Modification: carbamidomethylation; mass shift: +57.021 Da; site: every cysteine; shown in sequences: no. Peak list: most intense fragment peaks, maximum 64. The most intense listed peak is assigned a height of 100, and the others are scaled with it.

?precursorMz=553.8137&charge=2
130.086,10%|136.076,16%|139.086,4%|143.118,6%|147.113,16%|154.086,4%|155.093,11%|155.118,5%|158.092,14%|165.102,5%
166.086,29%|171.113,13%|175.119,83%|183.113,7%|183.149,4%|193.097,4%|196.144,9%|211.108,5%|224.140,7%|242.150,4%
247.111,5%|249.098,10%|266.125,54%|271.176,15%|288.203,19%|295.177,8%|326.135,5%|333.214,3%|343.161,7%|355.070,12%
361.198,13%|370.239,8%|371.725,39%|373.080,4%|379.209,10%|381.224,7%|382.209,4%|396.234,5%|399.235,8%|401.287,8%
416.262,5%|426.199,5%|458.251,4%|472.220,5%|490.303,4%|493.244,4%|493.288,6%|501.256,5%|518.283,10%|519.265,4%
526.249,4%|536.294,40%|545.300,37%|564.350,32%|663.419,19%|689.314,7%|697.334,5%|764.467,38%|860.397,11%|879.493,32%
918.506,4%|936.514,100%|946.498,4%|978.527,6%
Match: [Acetyl]-KGDTVYILR
Conf.: 99%
Close rivals: n/a
Mods: acetylation on the N-terminus | Cleavages seen: 8 of 8 | Protein's organism: Homo sapiens | Observed mass: 1105.613 Da | Stretches of unproven order: none
Fragment annotation: 936.514 is y8, 175.119 is y1, 764.467 is y6, 545.300 is prec-NH3²⁺, 564.350 is y4, 879.493 is y7, 288.203 is y2, 663.419 is y5, 136.076 is Y immonium, 271.176 is y2-NH3, 158.092 is y1-NH3, 171.113 is b1, 401.287 is y3, 343.161 is b3, 689.314 is b6-NH3, 143.118 is a1, 326.135 is b3-NH3, 211.108 is b2-NH3, 426.199 is b4-H2O, 526.249 is b5-NH3, 918.506 is y8-H2O

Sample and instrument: This sample is of Homo sapiens origin. Experimental condition: clinical group: histologically normal; time: fetal; material: heart; extract: SDS-PAGE gel protein fractionation; method: gel fractionation, LTQ Orbitrap Velos; fraction: 09. Digestion was done with trypsin. Fragmentation technique: HCD.